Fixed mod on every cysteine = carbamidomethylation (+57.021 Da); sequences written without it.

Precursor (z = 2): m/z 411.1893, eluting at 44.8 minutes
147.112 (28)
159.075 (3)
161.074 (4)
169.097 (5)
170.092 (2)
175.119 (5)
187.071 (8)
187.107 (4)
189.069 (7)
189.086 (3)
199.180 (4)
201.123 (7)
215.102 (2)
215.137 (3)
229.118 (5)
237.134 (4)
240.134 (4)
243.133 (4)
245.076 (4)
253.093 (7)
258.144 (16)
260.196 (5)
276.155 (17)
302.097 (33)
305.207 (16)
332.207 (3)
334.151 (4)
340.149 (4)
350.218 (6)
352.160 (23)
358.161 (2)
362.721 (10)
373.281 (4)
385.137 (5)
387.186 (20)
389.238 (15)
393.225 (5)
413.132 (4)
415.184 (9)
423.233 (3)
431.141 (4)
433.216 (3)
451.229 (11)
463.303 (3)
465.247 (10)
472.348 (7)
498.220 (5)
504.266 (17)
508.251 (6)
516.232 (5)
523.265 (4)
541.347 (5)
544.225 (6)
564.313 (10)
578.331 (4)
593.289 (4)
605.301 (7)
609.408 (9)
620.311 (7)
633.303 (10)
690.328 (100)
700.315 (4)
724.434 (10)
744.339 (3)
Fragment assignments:
- 147.112: y1
- 276.155: y2
- 389.238: y3
- 504.266: y4
- 633.303: y5
- 690.328: y6
- 189.069: b2
- 258.144: y2-H2O
- 161.074: a2
- 302.097: int(GED)
- 340.149: int(EDL-H2O)
- 358.161: int(EDL)
- 415.184: int(GEDL)
Assignment: MGEDLEK - 0.99
Modified residues: none | Calculated mass: 820.3637 Da | Precursor error: +0.5 ppm | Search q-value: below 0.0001 | Stretches of unproven order: none

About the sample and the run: Sample details: organism: Bdellovibrio bacteriovorus; material: cells; extract: whole cell extract; method: Q Exactive, HCD, 120 min gradient. enzyme=trypsin. Fragment ions were generated by HCD.